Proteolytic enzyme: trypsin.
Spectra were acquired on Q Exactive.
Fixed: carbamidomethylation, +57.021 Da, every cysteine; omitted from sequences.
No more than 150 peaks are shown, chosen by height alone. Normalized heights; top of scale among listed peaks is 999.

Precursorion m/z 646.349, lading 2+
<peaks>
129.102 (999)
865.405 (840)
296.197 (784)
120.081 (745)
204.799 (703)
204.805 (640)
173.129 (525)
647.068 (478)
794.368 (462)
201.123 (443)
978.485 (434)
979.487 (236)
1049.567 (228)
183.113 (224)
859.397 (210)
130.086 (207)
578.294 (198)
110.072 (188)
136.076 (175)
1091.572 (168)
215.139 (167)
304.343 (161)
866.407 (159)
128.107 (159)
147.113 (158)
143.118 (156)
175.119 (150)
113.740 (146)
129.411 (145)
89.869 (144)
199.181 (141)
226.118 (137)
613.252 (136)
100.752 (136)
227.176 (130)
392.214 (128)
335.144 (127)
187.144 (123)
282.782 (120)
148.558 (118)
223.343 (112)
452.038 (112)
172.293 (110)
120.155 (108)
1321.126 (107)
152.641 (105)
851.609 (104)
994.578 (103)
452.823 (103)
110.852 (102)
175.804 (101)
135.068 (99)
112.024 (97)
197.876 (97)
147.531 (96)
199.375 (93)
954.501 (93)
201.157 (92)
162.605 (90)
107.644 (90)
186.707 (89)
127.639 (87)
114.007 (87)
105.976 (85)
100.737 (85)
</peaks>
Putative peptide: VTILASEWGSTK, secure, 99%
PTMs: none; Chemical formula: C58H94N14O19; Explained intensity: 42%; Bond coverage: 7 of 11; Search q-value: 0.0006; Observed mass: 1290.683 Da; Order taken from the database: V1-T2, S6-E7, G9-T11
Peak assignments:
129.102 → y1-H2O
865.405 → y8
296.197 → b3-H2O
173.129 → a2
794.368 → y7
201.123 → b2
978.485 → y9
979.487 → y9 isotope
183.113 → b2-H2O
130.086 → y1-NH3
578.294 → y5
1091.572 → y10
866.407 → y8 isotope
147.113 → y1
392.214 → y4